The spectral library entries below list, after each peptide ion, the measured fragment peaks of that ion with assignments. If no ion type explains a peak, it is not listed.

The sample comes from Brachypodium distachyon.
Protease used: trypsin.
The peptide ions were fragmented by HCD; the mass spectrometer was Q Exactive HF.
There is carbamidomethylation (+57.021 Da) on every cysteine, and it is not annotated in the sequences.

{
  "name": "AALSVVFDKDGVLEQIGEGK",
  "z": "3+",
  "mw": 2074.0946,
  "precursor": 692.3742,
  "masses": [115.087,120.081,129.102,143.081,147.113,183.113,187.108,201.124,204.134,219.150,244.130,247.144,256.165,286.177,325.186,333.181,343.196,390.198,424.255,503.283,614.315,631.339,760.383,767.886,768.391,817.432,873.467,910.480,910.976,1029.553,1103.575,1144.585],
  "heights": [58,55,89,71,26,16,33,69,83,27,23,18,38,26,65,16,23,100,30,54,29,29,62,25,28,35,63,21,28,25,25,36],
  "ion": ["a2","imm. F","y1-18","b2","y1","LS-18 internal","y2-17","LS internal","y2","VF-28 internal","DK internal","VF internal","b3","SVV internal","b4-18","y3","b4","y4","b5-18","y5","y6-17","y6","y7","y14^2","y14^2 M+1","y15^2","y8","y17^2","y17^2 M+1","y10","b11","y11"]
}
Confidence in the match: 99%

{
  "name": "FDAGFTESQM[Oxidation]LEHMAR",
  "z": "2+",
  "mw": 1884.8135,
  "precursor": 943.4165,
  "masses": [110.072,120.081,175.119,216.098,235.108,244.093,246.156,249.124,263.102,276.135,334.140,363.167,377.196,391.160,510.232,514.255,538.228,621.260,643.296,756.372,780.362,812.365,839.417,903.420,911.409,911.915,967.477,1031.476,1054.516,1118.512,1247.564,1348.599],
  "heights": [11,100,57,11,14,18,34,9,52,12,10,12,45,43,28,65,10,17,32,25,18,14,22,19,13,20,16,15,47,42,24,37],
  "ion": ["imm. H","imm. F","y1","SQ internal","a2","DAG internal","y2","FT internal","b2","AGF internal","b3","a4","y3","b4","a5","y4","b5","b6-18","y5","y6","y14-64^2","y14^2","y7-64","y7","prec-64^2","prec-64^2 M+1","y8-64","y8","y9-64","y9","y10","y11"]
}
Confidence in the match: 99%

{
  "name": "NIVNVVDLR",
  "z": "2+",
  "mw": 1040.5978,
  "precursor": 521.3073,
  "masses": [158.092,175.119,185.164,186.123,200.139,211.108,213.160,214.119,228.134,271.176,288.203,309.193,313.188,327.202,403.231,502.297,601.368,698.380,715.411,797.454,814.479],
  "heights": [1,11,9,2,100,2,6,8,34,2,48,2,5,8,5,8,7,3,30,2,51],
  "ion": ["y1-17","y1","IV-28 internal","VN-28 internal","a2","b2-17","IV internal","VN internal","b2","y2-17","y2","b3-18","VNV internal","b3","y3","y4","y5","y6-17","y6","y7-17","y7"]
}
Confidence in the match: 99%